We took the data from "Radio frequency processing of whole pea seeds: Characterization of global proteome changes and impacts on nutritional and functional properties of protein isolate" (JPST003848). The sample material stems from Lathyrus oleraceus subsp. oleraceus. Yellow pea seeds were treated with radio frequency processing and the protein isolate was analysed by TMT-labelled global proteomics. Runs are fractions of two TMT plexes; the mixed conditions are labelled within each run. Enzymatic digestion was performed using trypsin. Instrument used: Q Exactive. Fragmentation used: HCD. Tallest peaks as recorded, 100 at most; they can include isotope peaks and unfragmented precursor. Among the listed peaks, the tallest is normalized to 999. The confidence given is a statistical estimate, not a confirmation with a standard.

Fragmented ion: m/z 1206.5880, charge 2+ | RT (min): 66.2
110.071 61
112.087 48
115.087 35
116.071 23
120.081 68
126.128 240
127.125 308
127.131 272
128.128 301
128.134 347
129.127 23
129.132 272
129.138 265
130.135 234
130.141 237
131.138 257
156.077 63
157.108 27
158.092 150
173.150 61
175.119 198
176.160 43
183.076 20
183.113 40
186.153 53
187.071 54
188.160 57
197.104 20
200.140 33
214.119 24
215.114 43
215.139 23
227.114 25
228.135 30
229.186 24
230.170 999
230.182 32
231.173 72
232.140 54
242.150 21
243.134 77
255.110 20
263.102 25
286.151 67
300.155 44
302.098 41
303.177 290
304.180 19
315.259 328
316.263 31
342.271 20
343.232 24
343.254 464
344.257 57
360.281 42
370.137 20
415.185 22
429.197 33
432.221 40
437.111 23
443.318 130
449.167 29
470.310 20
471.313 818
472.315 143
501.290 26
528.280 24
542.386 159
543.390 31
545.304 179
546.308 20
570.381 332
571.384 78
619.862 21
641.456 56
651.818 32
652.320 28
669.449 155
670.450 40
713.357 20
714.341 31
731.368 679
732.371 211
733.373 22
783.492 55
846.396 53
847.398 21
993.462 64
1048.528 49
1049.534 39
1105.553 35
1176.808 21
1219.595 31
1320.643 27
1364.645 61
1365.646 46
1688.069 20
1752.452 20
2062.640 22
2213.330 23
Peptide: [TMT6plex]-LQVVNC[Trioxidation]NGNTVFDGELEAGR
ID confidence: 0.90
Modified residues: a TMT 6/10/11-plex tag on the N-terminus and trioxidation on C6 | Elemental formula: C97[13C]4H163N28[15N]O37S | Theoretical neutral mass: 2411.1590 Da | Error: +1.0 ppm | Share of listed intensity explained: 91% | Neutral mass: 2411.161 Da
Peak annotations:
112.087	imm R-NH3
120.081	imm F
126.128	reporter ion
127.125	reporter ion
127.131	reporter ion
128.128	reporter ion
128.134	reporter ion
129.127	reporter ion
129.132	reporter ion
129.138	reporter ion
130.135	reporter ion
130.141	reporter ion
131.138	reporter ion
157.108	y1-H2O
158.092	y1-NH3
175.119	y1
187.071	internal GE
200.140	internal QV-CO
214.119	internal VN
215.114	y2-NH3
215.139	internal EL-CO
228.135	internal QV
230.170	tag ion
231.173	tag ion isotope
232.140	y2
243.134	internal EL
263.102	internal FD
286.151	y3-NH3
300.155	internal GEL
302.098	internal DGE
303.177	y3
304.180	y3 isotope
315.259	a1
316.263	a1 isotope
343.254	b1
344.257	b1 isotope
415.185	internal DGEL
429.197	internal GELE
432.221	y4
437.111	internal NC[Trioxidation]NG
443.318	a2
449.167	internal FDGE
471.313	b2
472.315	b2 isotope
528.280	y5-NH3
542.386	a3
543.390	a3 isotope
545.304	y5
546.308	y5 isotope
570.381	b3
571.384	b3 isotope
641.456	a4
669.449	b4
670.450	b4 isotope
713.357	y7-H2O
714.341	y7-NH3
731.368	y7
732.371	y7 isotope
733.373	y7 2nd isotope
783.492	b5
846.396	y8
847.398	y8 isotope
993.462	y9
1048.528	b7
1049.534	b7 isotope
1105.553	b8
1219.595	b9
1320.643	b10
1364.645	y13
1365.646	y13 isotope